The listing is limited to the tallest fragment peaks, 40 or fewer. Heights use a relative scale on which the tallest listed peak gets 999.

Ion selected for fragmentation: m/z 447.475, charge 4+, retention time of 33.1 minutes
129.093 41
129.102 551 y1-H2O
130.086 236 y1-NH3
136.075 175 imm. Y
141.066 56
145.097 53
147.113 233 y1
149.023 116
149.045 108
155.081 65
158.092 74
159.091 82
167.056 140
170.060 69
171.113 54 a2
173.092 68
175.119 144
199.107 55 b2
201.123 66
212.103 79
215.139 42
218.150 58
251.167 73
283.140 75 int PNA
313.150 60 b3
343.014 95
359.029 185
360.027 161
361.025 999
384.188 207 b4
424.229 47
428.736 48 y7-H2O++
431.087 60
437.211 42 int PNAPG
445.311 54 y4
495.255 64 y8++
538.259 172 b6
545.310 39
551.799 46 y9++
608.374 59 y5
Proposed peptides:
- TPNAPGM[+15.9949]LDEHYGLKK (confident)
Modified residues: oxidation on M7
Formula: C78H123N21O25S
Calculated monoisotopic mass: 1785.8720 Da
Matched intensity: 42%
Cleavages seen: 9 of 15
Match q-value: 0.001
Order taken from the database: T1-P2, P5-G6, D9-H11, G13-K15

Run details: Protein cleavage by trypsin. Fragmentation was carried out by HCD, with Q Exactive as the instrument.